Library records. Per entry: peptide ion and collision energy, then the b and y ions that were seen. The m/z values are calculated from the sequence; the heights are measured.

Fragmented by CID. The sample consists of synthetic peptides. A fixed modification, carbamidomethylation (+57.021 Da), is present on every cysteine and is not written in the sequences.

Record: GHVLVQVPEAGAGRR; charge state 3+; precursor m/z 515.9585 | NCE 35
166.114	1 (y2++)
175.119	5 (y1+)
195.088	164 (b2+)
204.124	1 (b4++)
258.654	1 (y5++)
294.156	204 (b3+)
294.172	204 (y6++)
317.687	1 (b6++)
331.220	1 (y2+)
388.242	3 (y3+)
407.220	92 (y8++)
407.240	92 (b4+)
415.748	1 (b8++)
456.754	35 (y9++)
459.279	4 (y4+)
480.269	3 (b9++)
506.309	48 (b5+)
520.783	4 (y10++)
544.298	1 (b11++)
570.318	288 (y11++)
579.817	1 (b12++)
587.337	10 (y6+)
608.328	1 (b13++)
626.860	522 (y12++)
634.367	10 (b6+)
676.394	999 (y13++)
686.378	6 (b14++)
716.380	3 (y7+)
733.436	18 (b7+)
813.433	8 (y8+)
959.531	5 (b9+)
1030.568	1 (b10+)
1040.560	1 (y10+)
1087.589	1 (b11+)

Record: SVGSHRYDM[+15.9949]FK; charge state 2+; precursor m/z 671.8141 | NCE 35
234.614	6 (b5++)
244.129	44 (b3+)
294.181	136 (y2+)
331.161	68 (b4+)
360.157	86 (y5++)
394.196	40 (b7++)
438.208	51 (y6++)
441.217	583 (y3+)
451.709	174 (b8++)
468.220	72 (b5+)
506.737	134 (y7++)
525.227	355 (b9++)
550.253	234 (y8++)
556.244	155 (y4+)
578.764	588 (y9++)
598.761	612 (b10++)
624.321	280 (b6+)
628.298	642 (y10++)
719.307	91 (y5+)
787.385	95 (b7+)
875.408	89 (y6+)
902.411	999 (b8+)
1012.467	36 (y7+)
1049.447	119 (b9+)
1099.499	55 (y8+)
1156.520	90 (y9+)
1196.515	226 (b10+)

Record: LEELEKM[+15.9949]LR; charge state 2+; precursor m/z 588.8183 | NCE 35
175.119	35 (y1+)
243.134	335 (b2+)
282.170	16 (y4++)
288.203	80 (y2+)
346.692	16 (y5++)
371.703	157 (b6++)
372.177	294 (b3+)
403.234	116 (y6++)
445.220	3 (b7++)
467.755	999 (y7++)
485.261	79 (b4+)
532.276	351 (y8++)
563.333	509 (y4+)
614.303	87 (b5+)
692.376	516 (y5+)
742.398	72 (b6+)
805.460	382 (y6+)
889.434	28 (b7+)
934.503	376 (y7+)
1002.518	54 (b8+)
1063.545	23 (y8+)

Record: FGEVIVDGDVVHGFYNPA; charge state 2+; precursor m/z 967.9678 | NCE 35
301.151	45 (y3+)
334.140	33 (b3+)
433.208	63 (b4+)
464.214	47 (y4+)
502.253	27 (y9++)
546.292	144 (b5+)
588.278	10 (y11++)
611.282	20 (y5+)
645.361	124 (b6+)
662.830	3 (b13++)
668.304	85 (y6+)
695.325	32 (y13++)
736.364	45 (b14++)
751.867	21 (y14++)
760.388	203 (b7+)
805.363	230 (y7+)
817.409	157 (b8+)
817.896	157 (b15++)
865.923	105 (y16++)
874.918	999 (b16++)
894.434	43 (y17++)
904.431	184 (y8+)
923.444	448 (b17++)
932.436	257 (b9+)
1003.500	139 (y9+)
1031.504	89 (b10+)
1118.526	61 (y10+)
1130.573	105 (b11+)
1175.548	326 (y11+)
1267.632	95 (b12+)
1290.575	390 (y12+)
1324.653	24 (b13+)
1389.643	326 (y13+)
1471.722	212 (b14+)
1502.727	108 (y14+)
1601.796	41 (y15+)
1634.785	306 (b15+)
1730.838	5 (y16+)
1748.828	592 (b16+)

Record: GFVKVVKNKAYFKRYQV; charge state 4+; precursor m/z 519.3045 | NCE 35
205.097	264 (b2+)
246.145	15 (y2+)
253.502	3 (b7+++)
266.168	8 (b5++)
280.829	26 (y6+++)
283.158	17 (y4++)
304.166	90 (b3+)
334.215	8 (b9+++)
335.184	11 (y7+++)
347.206	29 (y5++)
357.894	20 (b10+++)
379.750	21 (b7++)
401.561	36 (y9+++)
409.208	31 (y3+)
412.248	34 (b11+++)
420.740	112 (y6++)
432.261	61 (b4+)
436.771	65 (b8++)
461.271	77 (b12+++)
482.273	260 (y11+++)
500.819	242 (b9++)
502.272	170 (y7++)
503.970	251 (b13+++)
515.296	1 (y12+++)
531.329	193 (b5+)
536.337	83 (b10++)
537.790	361 (y8++)
565.309	235 (y4+)
601.838	377 (y9++)
630.397	336 (b6+)
653.044	677 (b16+++)
658.859	999 (y10++)
691.403	97 (b12++)
693.404	134 (y5+)
722.907	286 (y11++)
755.451	91 (b13++)
758.492	135 (b7+)
772.441	543 (y12++)
821.975	885 (y13++)
833.501	4 (b14++)
840.473	97 (y6+)
872.535	13 (b8+)
886.023	65 (y14++)
915.033	4 (b15++)
935.557	1 (y15++)
1000.630	3 (b9+)
1003.536	69 (y7+)
1071.667	6 (b10+)
1074.573	52 (y8+)
1202.668	5 (y9+)
1316.711	2 (y10+)

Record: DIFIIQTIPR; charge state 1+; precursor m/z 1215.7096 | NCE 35
376.187	400 (b3+)
385.256	90 (y3+)
486.303	162 (y4+)
489.271	710 (b4+)
602.355	332 (b5+)
614.362	98 (y5+)
727.446	123 (y6+)
730.413	45 (b6+)
831.461	167 (b7+)
840.530	84 (y7+)
944.545	42 (b8+)
987.599	86 (y8+)
1041.598	14 (b9+)
1100.683	999 (y9+)

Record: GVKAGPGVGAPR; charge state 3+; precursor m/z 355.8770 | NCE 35
136.589	11 (y2++)
143.100	1 (b3++)
157.097	75 (b2+)
172.108	6 (y3++)
175.119	7 (y1+)
200.619	73 (y4++)
207.129	1 (b5++)
255.655	17 (b6++)
272.172	126 (y2+)
284.166	18 (b7++)
285.192	74 (b3+)
327.190	24 (y7++)
333.700	503 (b8++)
343.209	76 (y3+)
355.701	1 (y8++)
356.229	2 (b4+)
362.211	60 (b9++)
391.219	53 (y9++)
400.230	999 (y4+)
413.251	21 (b5+)
446.256	31 (b11++)
455.267	826 (y10++)
499.299	28 (y5+)
504.801	1 (y11++)
510.303	47 (b6+)
556.320	26 (y6+)
567.325	229 (b7+)
653.373	1 (y7+)
666.393	67 (b8+)
710.394	1 (y8+)
723.415	5 (b9+)
781.432	1 (y9+)
794.452	1 (b10+)

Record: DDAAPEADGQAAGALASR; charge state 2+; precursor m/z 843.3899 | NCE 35
262.151	16 (y2+)
302.098	45 (b3+)
333.188	41 (y3+)
373.135	53 (b4+)
446.272	63 (y4+)
451.246	1 (y10++)
470.188	7 (b5+)
517.309	24 (y5+)
544.278	3 (y12++)
574.331	122 (y6+)
599.231	18 (b6+)
608.799	2 (y13++)
645.368	86 (y7+)
657.326	999 (y14++)
670.268	30 (b7+)
692.844	135 (y15++)
716.405	85 (y8+)
728.363	30 (y16++)
785.295	33 (b8+)
901.485	95 (y10+)
970.375	39 (b10+)
1016.512	86 (y11+)
1041.412	45 (b11+)
1087.549	52 (y12+)
1112.449	63 (b12+)
1169.471	8 (b13+)
1216.592	15 (y13+)
1240.508	44 (b14+)
1313.644	264 (y14+)
1353.592	46 (b15+)
1384.682	5 (y15+)
1424.629	33 (b16+)
1455.719	1 (y16+)
1511.661	10 (b17+)

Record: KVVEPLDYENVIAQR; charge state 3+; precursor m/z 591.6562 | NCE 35
175.119	13 (y1+)
228.171	3 (b2+)
244.153	17 (y4++)
277.171	1 (b5++)
293.687	12 (y5++)
303.178	73 (y2+)
327.239	35 (b3+)
333.713	2 (b6++)
350.709	31 (y6++)
374.215	378 (y3+)
391.226	7 (b7++)
415.230	6 (y7++)
456.282	150 (b4+)
472.758	22 (b8++)
487.299	702 (y4+)
496.762	23 (y8++)
537.279	136 (b9++)
553.334	11 (b5+)
554.275	18 (y9++)
586.367	38 (y5+)
594.301	6 (b10++)
610.817	2 (y10++)
643.835	999 (b11++)
659.344	76 (y11++)
666.419	26 (b6+)
700.377	487 (b12++)
700.410	487 (y6+)
723.865	23 (y12++)
735.896	126 (b13++)
773.399	32 (y13++)
781.445	63 (b7+)
799.925	112 (b14++)
822.933	5 (y14++)
829.453	19 (y7+)
944.509	38 (b8+)
992.516	5 (y8+)
1073.551	32 (b9+)
1107.543	3 (y9+)
1187.594	22 (b10+)
1220.627	1 (y10+)
1286.663	16 (b11+)
1399.747	1 (b12+)
1470.784	1 (b13+)

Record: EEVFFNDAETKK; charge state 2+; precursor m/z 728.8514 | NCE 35
259.092	227 (b2+)
275.208	36 (y2+)
358.161	168 (b3+)
376.255	208 (y3+)
403.206	12 (y7++)
476.740	121 (y8++)
505.229	157 (b4+)
505.298	157 (y4+)
550.275	498 (y9++)
576.335	456 (y5+)
599.809	954 (y10++)
652.298	46 (b5+)
664.330	163 (y11++)
691.362	171 (y6+)
766.341	9 (b6+)
805.405	585 (y7+)
881.368	113 (b7+)
952.405	999 (b8+)
952.473	999 (y8+)
1081.447	97 (b9+)
1099.542	952 (y9+)
1182.495	34 (b10+)
1198.610	149 (y10+)
1310.590	74 (b11+)

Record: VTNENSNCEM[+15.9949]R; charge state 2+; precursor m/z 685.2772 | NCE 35
201.123	14 (b2+)
315.166	91 (b3+)
322.154	264 (y2+)
363.139	16 (y5++)
444.209	214 (b4+)
451.197	164 (y3+)
463.676	46 (y7++)
558.252	337 (b5+)
585.219	999 (y9++)
611.228	508 (y4+)
635.743	517 (y10++)
645.284	273 (b6+)
725.271	562 (y5+)
759.327	140 (b7+)
812.303	798 (y6+)
919.357	18 (b8+)
926.345	935 (y7+)
1048.400	13 (b9+)
1055.388	280 (y8+)
1169.431	254 (y9+)
1195.435	73 (b10+)

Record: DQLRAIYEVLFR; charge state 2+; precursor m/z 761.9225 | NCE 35
244.093	11 (b2+)
322.187	9 (y2+)
349.203	1 (b6++)
357.177	4 (b3+)
430.735	1 (b7++)
435.271	19 (y3+)
470.269	1 (y7++)
495.256	5 (b8++)
513.278	17 (b4+)
534.340	101 (y4+)
544.790	5 (b9++)
583.838	18 (y9++)
584.315	18 (b5+)
601.332	2 (b10++)
640.380	24 (y10++)
663.382	20 (y5+)
674.867	2 (b11++)
697.399	19 (b6+)
704.409	999 (y11++)
826.446	68 (y6+)
860.462	14 (b7+)
939.530	47 (y7+)
989.505	106 (b8+)
1010.567	101 (y8+)
1088.573	48 (b9+)
1166.668	1 (y9+)
1201.658	43 (b10+)
1279.752	1 (y10+)
1348.726	40 (b11+)
1407.811	1 (y11+)

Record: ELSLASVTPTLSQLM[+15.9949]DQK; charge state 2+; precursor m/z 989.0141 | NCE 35
330.166	7 (b3+)
390.198	22 (y3+)
443.250	4 (b4+)
514.287	37 (b5+)
537.234	46 (y4+)
540.274	4 (y9++)
588.800	3 (y10++)
601.319	22 (b6+)
650.318	43 (y5+)
700.388	82 (b7+)
732.374	8 (y13++)
767.893	34 (y14++)
778.376	42 (y6+)
801.435	107 (b8+)
865.408	250 (y7+)
898.488	8 (b9+)
978.492	41 (y8+)
999.536	2 (b10+)
1079.540	19 (y9+)
1112.620	51 (b11+)
1176.593	999 (y10+)
1199.652	19 (b12+)
1277.641	994 (y11+)
1327.710	17 (b13+)
1376.709	102 (y12+)
1440.794	13 (b14+)
1463.741	203 (y13+)
1534.778	46 (y14+)
1587.830	18 (b15+)
1647.862	3 (y15+)
1702.857	32 (b16+)
1830.915	12 (b17+)